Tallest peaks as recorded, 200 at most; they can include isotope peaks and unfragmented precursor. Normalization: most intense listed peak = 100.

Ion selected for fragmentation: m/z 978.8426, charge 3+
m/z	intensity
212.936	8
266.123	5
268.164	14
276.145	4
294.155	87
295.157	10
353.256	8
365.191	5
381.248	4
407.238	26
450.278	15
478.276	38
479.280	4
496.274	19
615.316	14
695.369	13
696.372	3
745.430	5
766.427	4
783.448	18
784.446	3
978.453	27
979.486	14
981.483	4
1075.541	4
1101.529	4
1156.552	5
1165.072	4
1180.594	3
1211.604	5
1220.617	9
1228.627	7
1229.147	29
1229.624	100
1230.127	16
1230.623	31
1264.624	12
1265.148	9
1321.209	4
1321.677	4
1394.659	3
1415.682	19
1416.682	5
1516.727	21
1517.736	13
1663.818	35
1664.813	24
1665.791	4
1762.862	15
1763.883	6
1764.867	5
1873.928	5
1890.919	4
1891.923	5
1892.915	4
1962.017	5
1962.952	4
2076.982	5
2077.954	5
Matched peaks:
ion	m/z
y6	783.448
y8	1075.541
y10	1229.624
y10++	615.316
y12	1415.682
y13	1516.727
y14	1663.818
y15	1762.862
y16	1890.919
y17++	981.483
y18	2076.982
y21++	1180.594
y23++	1264.624
b3	294.155
b4	407.238
b5	478.276
b8	745.430
y6-NH3	766.427
y10-H2O	1211.604
y22-NH3++	1220.617
b3-H2O	276.145
a5	450.278
internal PGL	268.164
internal VLAP	381.248
internal PGLID	496.274
b3 13C	295.157
b5 13C	479.280
y6 13C	784.446
y10 13C	1230.623
y12 13C	1416.682
y13 13C	1517.736
y14 13C	1664.813
y16 13C	1891.923
y16 13C2	1892.915
Sequence: GHVLAPGLIDAQVFTGEPGYEHRETLK, 0.99
Formula: C132H204N36O40; Error: +0.8 ppm; Share of listed intensity explained: 74%; Bond coverage: 15 of 26; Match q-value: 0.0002; Source protein: Dihydroorotase (HYPDE_35178, N0B8U2); Measured neutral mass: 2933.506 Da; Order not fixed by the main ion series: G1-V3, G7-L8, G16-E17, P18-G19, Y20-E21, H22-K27

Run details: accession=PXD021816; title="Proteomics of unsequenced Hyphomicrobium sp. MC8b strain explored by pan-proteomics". Sampled organism(s): Hyphomicrobium sp. MC8b. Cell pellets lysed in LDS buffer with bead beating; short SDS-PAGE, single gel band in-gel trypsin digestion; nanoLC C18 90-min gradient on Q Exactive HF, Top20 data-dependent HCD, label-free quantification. The sample: strain: MC8b; material: cells; medium: mineral minimal medium; time: exponential phase; genome: PRJEB40967. The peptides come from proteins digested with trypsin. Run on Q Exactive HF.